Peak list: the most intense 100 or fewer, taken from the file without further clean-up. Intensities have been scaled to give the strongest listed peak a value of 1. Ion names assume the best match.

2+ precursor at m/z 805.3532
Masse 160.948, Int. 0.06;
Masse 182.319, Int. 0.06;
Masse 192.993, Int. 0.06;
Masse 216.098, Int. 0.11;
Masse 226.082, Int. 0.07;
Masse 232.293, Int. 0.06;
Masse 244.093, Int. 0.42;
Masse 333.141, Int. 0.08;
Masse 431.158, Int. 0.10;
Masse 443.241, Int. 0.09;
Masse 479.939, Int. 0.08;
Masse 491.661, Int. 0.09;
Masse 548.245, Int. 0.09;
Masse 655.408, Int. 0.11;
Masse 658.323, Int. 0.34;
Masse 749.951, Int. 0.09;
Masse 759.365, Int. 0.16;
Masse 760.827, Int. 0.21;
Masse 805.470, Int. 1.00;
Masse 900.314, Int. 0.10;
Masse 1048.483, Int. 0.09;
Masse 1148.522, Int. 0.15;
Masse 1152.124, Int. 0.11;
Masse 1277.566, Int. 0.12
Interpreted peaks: y3 (333.141), internal PDSM (431.158), b6 (658.323), b7 (759.365), b14²⁺ (760.827), b11 (1148.522), b12 (1277.566)
Match: KPDSMVTNSSTENEA
Reliability: 90%
PTMs: none
Chemical formula: C63H104N18O29S
Backbone bonds with an ion: 5 of 14
Protein: Cytoplasmic dynein 1 light intermediate chain 2 (Dync1li2, Q6PDL0)
Position in protein: 478-492
Organism: Mus musculus

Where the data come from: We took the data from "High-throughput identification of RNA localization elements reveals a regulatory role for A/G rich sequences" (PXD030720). The sample was sourced from Mus musculus. The sample: material: RNA pull-down eluate from differentiated neuronal cell lysate; extract: desthiobiotinylated RNA affinity purification. Digested with trypsin. For these measurements the instrument was Q Exactive HF. Fragment m/z values are singly charged equivalents where a charge could be assigned, and as recorded otherwise.